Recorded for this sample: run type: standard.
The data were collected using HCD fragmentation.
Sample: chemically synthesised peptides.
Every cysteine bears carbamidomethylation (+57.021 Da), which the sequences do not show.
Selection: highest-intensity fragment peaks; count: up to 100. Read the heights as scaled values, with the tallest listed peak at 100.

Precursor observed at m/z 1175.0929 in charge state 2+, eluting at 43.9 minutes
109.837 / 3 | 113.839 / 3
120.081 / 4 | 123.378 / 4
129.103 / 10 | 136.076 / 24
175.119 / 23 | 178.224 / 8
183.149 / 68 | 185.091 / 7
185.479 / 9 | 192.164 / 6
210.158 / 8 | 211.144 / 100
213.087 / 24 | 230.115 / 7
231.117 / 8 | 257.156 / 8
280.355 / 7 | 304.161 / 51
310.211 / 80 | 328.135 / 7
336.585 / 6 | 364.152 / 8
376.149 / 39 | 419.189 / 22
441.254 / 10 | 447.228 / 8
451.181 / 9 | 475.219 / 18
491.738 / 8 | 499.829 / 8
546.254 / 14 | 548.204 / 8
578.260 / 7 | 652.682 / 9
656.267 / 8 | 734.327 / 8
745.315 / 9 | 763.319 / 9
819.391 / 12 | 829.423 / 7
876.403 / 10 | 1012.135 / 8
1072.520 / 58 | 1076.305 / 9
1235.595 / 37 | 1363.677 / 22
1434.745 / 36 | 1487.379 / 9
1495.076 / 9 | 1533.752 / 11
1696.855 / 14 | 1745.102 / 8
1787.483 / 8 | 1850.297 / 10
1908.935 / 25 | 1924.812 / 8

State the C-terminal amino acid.
R, that is, arginine.

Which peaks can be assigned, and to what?
- 211.14: b2
- 310.21: b3
- 183.15: a2
- 1072.52: y9
- 304.16: y2
- 376.15: internal PDY
- 1235.60: y10
- 1908.94: y16
- 213.09: internal PD
- 136.08: Y immonium
- 175.12: y1
- 1363.68: y11
- 419.19: y3
- 475.22: internal PDYV
- 546.25: internal PDYVA
- 1696.86: y14
- 876.40: y7
- 441.25: b4
- 763.32: y6
- 745.32: y6-H2O
- 231.12: internal VM
- 230.12: internal QT
- 185.09: internal PD-CO

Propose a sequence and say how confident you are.
  PIVMPDYVAKYPVIQTDDER (confidence 99%)

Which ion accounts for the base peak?
Ion: b2. m/z: 211.144. Corresponds to the first 2 residues (PI), charge 1+.

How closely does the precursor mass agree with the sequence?
The theoretical m/z is 1175.0934, which gives an error of -0.4 ppm.